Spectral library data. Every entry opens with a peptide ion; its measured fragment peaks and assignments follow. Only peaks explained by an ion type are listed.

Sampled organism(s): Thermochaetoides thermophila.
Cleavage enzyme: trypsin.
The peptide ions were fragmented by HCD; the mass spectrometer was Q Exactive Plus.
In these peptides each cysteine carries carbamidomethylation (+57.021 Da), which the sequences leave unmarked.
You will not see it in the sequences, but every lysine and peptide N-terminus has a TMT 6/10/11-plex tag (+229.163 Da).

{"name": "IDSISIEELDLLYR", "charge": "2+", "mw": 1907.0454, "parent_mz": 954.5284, "mz": [136.075, 175.119, 230.170, 315.258, 321.154, 343.253, 458.280, 545.312, 564.349, 630.403, 658.396, 745.428, 792.462, 858.513, 921.505, 945.524, 987.556, 1050.547, 1116.599, 1250.659, 1344.706, 1450.774, 1565.800], "intensity": [13, 49, 84, 22, 15, 31, 65, 38, 100, 15, 26, 33, 20, 31, 21, 22, 29, 18, 30, 38, 58, 44, 34], "annotation": ["imm Y", "y1", "cleaved tag", "a1", "y2-NH3", "b1", "b2", "b3", "y4", "a4", "b4", "b5", "y6", "b6", "y7", "prec-H2O++", "b7", "y8", "b8", "y10", "b10", "y12", "y13"]}
Estimated confidence: 99%

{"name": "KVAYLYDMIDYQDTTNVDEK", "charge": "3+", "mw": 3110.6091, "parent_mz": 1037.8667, "mz": [136.075, 230.170, 376.274, 379.268, 460.800, 505.316, 517.343, 587.428, 598.875, 620.343, 656.388, 719.414, 721.907, 778.450, 778.954, 833.455, 835.963, 917.492, 920.592, 934.507, 981.517, 1033.679, 1035.546, 1150.575, 1278.632, 1311.777, 1556.719], "intensity": [9, 20, 16, 8, 11, 20, 13, 7, 8, 21, 100, 13, 38, 10, 11, 19, 54, 8, 6, 15, 5, 8, 16, 20, 11, 14, 5], "annotation": ["imm Y", "cleaved tag", "y1", "b3++", "b4++", "y2", "b5++", "b1", "b6++", "y3", "b7++", "y4", "b8++", "b9++", "b9++ 13C", "y5", "b10++", "b11++", "b4", "y6", "b12++", "b5", "y7", "y8", "y9", "b7", "y11"]}
Estimated confidence: 90%

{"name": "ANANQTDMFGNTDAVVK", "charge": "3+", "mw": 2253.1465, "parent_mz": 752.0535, "mz": [104.053, 120.081, 216.097, 217.081, 230.170, 273.119, 376.275, 415.250, 475.343, 486.286, 574.412, 600.329, 645.449, 728.388, 760.476, 829.437, 861.524, 927.438, 944.462, 975.565, 1014.578, 1015.564, 1032.588, 1075.502, 1179.653, 1194.575, 1222.571, 1279.594], "intensity": [10, 26, 8, 6, 19, 6, 63, 11, 100, 17, 42, 25, 44, 22, 39, 13, 15, 9, 91, 7, 6, 10, 17, 47, 5, 6, 20, 10], "annotation": ["imm M", "imm F", "internal NT", "internal TD", "cleaved tag", "internal GNT", "y1", "b2", "y2", "b3", "y3", "b4", "y4", "b5", "y5", "b6", "y6", "b7-NH3", "b7", "y7", "y8-H2O", "y8-NH3", "y8", "b8", "y9", "a9", "b9", "b10"]}
Estimated confidence: 99%

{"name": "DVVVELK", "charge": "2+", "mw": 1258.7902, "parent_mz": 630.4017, "mz": [230.170, 345.196, 376.275, 416.270, 444.265, 489.359, 515.338, 543.333, 600.393, 614.407, 618.402, 621.397, 642.401, 717.470, 743.449, 771.444, 816.538, 884.528, 915.607], "intensity": [89, 84, 65, 32, 82, 67, 14, 100, 6, 6, 67, 18, 69, 84, 9, 84, 71, 36, 47], "annotation": ["cleaved tag", "b1", "y1", "a2", "b2", "y2", "a3", "b3", "y3-H2O", "a4", "y3", "prec-H2O++", "b4", "y4", "a5", "b5", "y5", "b6", "y6"]}
Estimated confidence: 99%